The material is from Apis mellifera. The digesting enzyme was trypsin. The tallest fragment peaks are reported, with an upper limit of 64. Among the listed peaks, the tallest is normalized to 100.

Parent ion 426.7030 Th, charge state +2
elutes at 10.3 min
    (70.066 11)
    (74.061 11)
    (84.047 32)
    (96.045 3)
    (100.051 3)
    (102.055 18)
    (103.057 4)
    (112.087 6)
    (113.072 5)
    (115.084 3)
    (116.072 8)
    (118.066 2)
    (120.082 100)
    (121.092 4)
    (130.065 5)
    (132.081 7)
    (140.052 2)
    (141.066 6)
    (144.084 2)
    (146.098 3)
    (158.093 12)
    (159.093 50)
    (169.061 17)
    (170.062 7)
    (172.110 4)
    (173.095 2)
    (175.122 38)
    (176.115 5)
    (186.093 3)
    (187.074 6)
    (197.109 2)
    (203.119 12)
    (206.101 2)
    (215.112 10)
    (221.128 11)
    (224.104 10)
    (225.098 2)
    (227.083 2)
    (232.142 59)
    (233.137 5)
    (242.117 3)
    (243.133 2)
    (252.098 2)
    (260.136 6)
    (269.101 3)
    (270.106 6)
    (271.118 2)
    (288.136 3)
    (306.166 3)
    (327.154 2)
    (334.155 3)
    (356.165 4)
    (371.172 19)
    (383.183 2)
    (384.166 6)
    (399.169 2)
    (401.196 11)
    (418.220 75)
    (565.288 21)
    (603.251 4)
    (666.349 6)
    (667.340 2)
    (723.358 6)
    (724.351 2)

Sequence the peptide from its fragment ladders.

Precursor (2+) at m/z 426.7030: neutral mass 851.391 Da.

y-ion ladder, read starting at the C-terminus, from H2O plus a proton (19.018):
y1 175.122: +156.104 = R
y2 232.142: +57.020 = G
y3 418.220: +186.078 = W
y4 565.288: +147.068 = F
y5 666.349: +101.061 = T
y6 723.358: +57.009 = G
Subtracting the last y ion from MH+: 129.04 = E

The peptide matched here is EGTFWGR; its mass is calculated as 851.393 Da.

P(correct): 0.99
Explained peaks: 74.06 (T immonium), 84.05 (E-18 immonium), 102.06 (a(1)), 103.06 (a(1) iso1), 112.09 (R-17 immonium), 120.08 (F immonium), 158.09 (y(1)-17), 159.09 (W immonium), 169.06 (b(2)-18), 175.12 (y(1)), 187.07 (b(2)), 215.11 (y(2)-17), 232.14 (y(2)), 260.14 (a(3)), 270.11 (b(3)-18), 306.17 (internal-FW-28), 334.16 (internal-FW), 401.20 (y(3)-17), 418.22 (y(3)), 565.29 (y(4)), 603.25 (b(5)-18), 666.35 (y(5)), 723.36 (y(6)), 724.35 (y(6) iso1)